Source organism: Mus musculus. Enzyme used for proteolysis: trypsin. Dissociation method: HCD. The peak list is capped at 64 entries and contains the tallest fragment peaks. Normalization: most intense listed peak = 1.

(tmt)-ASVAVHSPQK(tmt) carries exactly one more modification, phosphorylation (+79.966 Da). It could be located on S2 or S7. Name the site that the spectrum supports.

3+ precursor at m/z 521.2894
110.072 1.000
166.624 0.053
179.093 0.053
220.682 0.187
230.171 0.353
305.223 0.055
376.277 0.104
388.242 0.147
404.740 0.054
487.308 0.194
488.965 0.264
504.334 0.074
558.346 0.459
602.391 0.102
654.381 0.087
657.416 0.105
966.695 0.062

There is a fit between b(2)+ at 388.242, b(4)+ at 558.346 and b(5)+ at 657.416 and S7, and none between b(2)+ at 388.242, b(4)+ at 558.346 and b(5)+ at 657.416 and S2. Position of the modification: S7. Written out: (tmt)-ASVAVHS(ph)PQK(tmt).

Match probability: 99%
Identified fragments: {"y(1)+": 376.28, "y(2)+": 504.33, "b(2)+": 388.24, "b(3)+": 487.31, "b(4)+": 558.35, "b(5)+": 657.42, "imm(H)": 110.07, "tag ion": 230.17}